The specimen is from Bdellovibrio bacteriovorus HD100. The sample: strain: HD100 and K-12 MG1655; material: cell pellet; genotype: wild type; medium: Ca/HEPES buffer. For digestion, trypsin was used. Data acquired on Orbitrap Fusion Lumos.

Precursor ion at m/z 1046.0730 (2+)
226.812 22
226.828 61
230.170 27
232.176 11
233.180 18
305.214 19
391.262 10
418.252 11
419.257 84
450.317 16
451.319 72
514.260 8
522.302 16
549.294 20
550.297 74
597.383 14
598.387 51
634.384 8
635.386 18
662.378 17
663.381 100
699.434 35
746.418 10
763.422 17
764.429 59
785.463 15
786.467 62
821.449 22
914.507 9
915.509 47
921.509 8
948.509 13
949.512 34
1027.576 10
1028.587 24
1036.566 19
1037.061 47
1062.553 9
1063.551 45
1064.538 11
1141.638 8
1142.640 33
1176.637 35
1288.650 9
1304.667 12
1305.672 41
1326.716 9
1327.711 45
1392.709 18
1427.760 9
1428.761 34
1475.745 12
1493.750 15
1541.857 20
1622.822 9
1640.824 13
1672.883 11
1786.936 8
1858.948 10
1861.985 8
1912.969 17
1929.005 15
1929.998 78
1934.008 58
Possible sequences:
1) [TMTpro]-NMLTGQNLESTFK[TMTpro]: 99%
Mods: a TMTpro tag on the N-terminus and a TMTpro tag on K13
Elemental formula: C79[13C]14H153N19[15N]4O28S
Monoisotopic mass: 2090.1327 Da
Share of listed intensity explained: 67%
Cleavages seen: 12 of 12
Source protein: Elongation factor P (efp, Q6MKB4)
Protein positions: 43-55
Organism: Bdellovibrio bacteriovorus
Fragment matches: 451.32 is y1+; 598.39 is y2+; 699.43 is y3+; 786.47 is y4+; 915.51 is y5+; 1028.59 is y6+; 1142.64 is y7+; 1327.71 is y9+; 1428.76 is y10+; 1541.86 is y11+; 1672.88 is y12+; 419.26 is b1+; 550.30 is b2+; 663.38 is b3+; 764.43 is b4+; 821.45 is b5+; 949.51 is b6+; 1063.55 is b7+; 1176.64 is b8+; 1305.67 is b9+; 1392.71 is b10+; 1493.75 is b11+; 1640.82 is b12+; 746.42 is b4-H2O+; 1288.65 is b9-NH3+; 1475.75 is b11-H2O+; 1622.82 is b12-H2O+; 391.26 is a1+; 522.30 is a2+; 635.39 is a3+; 921.51 is a6+; 1037.06 is precursor-H2O++; 305.21 is whole tag